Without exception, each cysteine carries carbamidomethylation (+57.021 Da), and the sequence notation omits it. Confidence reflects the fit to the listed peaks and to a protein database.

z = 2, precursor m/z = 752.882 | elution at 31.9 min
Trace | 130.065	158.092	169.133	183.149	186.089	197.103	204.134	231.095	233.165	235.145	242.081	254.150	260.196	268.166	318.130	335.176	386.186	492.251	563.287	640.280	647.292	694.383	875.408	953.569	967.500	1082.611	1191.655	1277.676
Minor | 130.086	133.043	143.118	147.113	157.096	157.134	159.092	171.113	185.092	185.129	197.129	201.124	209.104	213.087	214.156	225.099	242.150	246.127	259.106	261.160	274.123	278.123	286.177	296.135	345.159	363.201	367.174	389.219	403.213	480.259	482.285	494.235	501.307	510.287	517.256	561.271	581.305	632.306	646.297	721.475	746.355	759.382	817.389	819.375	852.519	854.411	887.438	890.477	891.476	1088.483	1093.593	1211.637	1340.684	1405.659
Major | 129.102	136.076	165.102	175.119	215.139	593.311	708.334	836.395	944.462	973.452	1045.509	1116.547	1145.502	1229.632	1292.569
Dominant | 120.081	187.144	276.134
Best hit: FQLATGQLENPMR [0.99]
Molecular formula: C65H105N19O20S; Calculated monoisotopic mass: 1503.7504 Da; Share of listed intensity explained: 31%; Backbone bonds with an ion: 10 of 12; Stretches of unproven order: F1-Q2, P11-M12
Fragment assignments:
| m/z | ion |
|---|---|
| 120.081 | Imm-F |
| 276.134 | b2 |
| 1045.509 | y9 |
| 1116.547 | y10 |
| 1229.632 | y11 |
| 175.119 | y1 |
| 944.462 | y8 |
| 389.219 | b3 |
| 259.106 | b2-NH3 |
| 403.213 | y3 |
| 759.382 | y6 |
| 517.256 | y4 |
| 646.297 | y5 |
| 887.438 | y7 |
| 158.092 | y1-NH3 |
| 386.186 | y3-NH3 |
Further peaks fit a co-eluting peptide: TLASHALCIFGDHQDVMSTR (3+, m/z 753.69): b2 215.139, b3 286.177, y3 363.201, b6 581.305, y5 593.311, y6 708.334, y7 836.395, b9 967.500, y8 973.452, y9 1088.483, y10 1145.502, y11 1292.569, y12 1405.659

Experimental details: Proteolysis was carried out with trypsin. The instrument in this experiment was Q Exactive HF; ions were fragmented by HCD.